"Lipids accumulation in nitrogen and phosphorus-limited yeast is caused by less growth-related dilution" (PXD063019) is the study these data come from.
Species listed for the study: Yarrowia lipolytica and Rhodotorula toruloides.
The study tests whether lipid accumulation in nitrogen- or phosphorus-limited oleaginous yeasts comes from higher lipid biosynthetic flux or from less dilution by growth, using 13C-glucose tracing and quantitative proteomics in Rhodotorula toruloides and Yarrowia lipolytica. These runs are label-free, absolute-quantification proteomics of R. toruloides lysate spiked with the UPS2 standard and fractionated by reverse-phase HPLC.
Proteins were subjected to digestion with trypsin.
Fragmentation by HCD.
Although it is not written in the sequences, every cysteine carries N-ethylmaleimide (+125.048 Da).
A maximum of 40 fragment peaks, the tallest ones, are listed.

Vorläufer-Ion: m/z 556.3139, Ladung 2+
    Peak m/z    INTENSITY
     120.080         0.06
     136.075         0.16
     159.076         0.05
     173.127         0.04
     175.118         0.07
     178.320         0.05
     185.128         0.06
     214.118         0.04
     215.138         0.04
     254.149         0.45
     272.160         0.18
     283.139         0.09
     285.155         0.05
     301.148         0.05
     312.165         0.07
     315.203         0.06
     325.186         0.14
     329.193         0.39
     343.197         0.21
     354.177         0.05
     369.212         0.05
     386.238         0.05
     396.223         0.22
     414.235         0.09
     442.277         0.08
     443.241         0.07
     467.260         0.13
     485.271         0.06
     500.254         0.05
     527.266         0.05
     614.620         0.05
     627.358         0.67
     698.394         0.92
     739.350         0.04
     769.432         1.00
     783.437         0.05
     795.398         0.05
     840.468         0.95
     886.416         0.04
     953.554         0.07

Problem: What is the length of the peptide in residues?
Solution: 12 residues long.

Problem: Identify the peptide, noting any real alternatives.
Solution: ASIAAAANLPGR
Certainty: 99%
Next best: nothing close

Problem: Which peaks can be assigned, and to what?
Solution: 159.076 = b2+, 175.118 = y1+, 185.128 = IA internal, 214.118 = AAA internal, 254.149 = b3-H2O+, 272.160 = b3+, 285.155 = AAAA internal, 312.165 = y3-NH3+, 315.203 = a4+, 325.186 = b4-H2O+, 329.193 = y3+, 343.197 = b4+, 386.238 = a5+, 396.223 = b5-H2O+, 414.235 = b5+, 442.277 = y4+, 467.260 = b6-H2O+, 485.271 = b6+, 627.358 = y6+, 698.394 = y7+, 769.432 = y8+, 783.437 = b9+, 840.468 = y9+, 953.554 = y10+

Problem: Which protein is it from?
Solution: BY PROTMAP: gi|472585892|gb|EMS23434.1| Heat shock factor (HSF)-type transcription factor [Rhodosporidium toruloides NP11] gi|647395709|emb|CDR37350.1| RHTO0S02e13784g1_1 [Rhodosporidium toruloides] (FGENESH: predicted gene_5.91, A0A0K3CDQ5, Rhodotorula toruloides), residues 289 to 300 (other genes whose proteins hold it: 1).